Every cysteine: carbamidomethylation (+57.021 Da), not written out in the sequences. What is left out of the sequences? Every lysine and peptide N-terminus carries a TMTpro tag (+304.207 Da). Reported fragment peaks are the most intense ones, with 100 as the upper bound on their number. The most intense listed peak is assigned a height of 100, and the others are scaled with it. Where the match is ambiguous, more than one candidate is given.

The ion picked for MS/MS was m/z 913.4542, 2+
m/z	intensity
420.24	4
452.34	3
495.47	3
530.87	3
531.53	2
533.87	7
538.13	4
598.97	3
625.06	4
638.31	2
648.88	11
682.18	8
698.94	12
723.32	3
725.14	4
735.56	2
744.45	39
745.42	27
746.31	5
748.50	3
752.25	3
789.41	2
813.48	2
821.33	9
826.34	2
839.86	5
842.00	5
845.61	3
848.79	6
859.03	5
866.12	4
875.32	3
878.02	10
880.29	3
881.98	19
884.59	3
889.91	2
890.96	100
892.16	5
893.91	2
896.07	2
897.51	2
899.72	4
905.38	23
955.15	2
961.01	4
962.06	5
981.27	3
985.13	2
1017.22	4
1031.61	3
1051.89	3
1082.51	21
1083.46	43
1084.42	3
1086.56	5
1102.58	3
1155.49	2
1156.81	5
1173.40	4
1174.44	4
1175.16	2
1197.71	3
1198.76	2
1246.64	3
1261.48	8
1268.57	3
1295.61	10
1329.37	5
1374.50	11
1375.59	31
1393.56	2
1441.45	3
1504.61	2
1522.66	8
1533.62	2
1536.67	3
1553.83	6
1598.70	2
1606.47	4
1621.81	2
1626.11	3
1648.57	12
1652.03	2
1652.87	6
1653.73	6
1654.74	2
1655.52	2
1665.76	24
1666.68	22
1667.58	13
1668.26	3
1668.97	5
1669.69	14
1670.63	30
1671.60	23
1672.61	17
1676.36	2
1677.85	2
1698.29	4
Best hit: FNSANEDNVT(fo)QVR
Reliability: very low
Precursor neutral mass: 1824.894 Da
Assignments: 452.34: b1, 744.45: y6, 821.33: b5-NH3, 905.38: prec-NH3++, 1082.51: b7, 1102.58: y9, 1155.49: y10-H2O, 1173.40: y10, 1174.44: y10 isotope, 1295.61: b9, 1374.50: y12

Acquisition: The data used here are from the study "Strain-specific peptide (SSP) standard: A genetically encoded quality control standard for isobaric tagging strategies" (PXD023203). Sample source (organism): Mus musculus. A TMTpro 16-plex reference sample built from liver proteomes of eight genetically divergent mouse strains serves as a standard to measure reporter-ion interference, using peptides carrying strain-specific missense variants. The same mixed standard was injected in triplicate with three acquisition methods (high-resolution MS2, SPS-MS3, real-time-search MS3), each with and without FAIMS ion mobility. Digestion: trypsin. Acquisition details: instrument Orbitrap Eclipse, fragmentation CID. The fragment scans are low resolution (about ±0.5 m/z).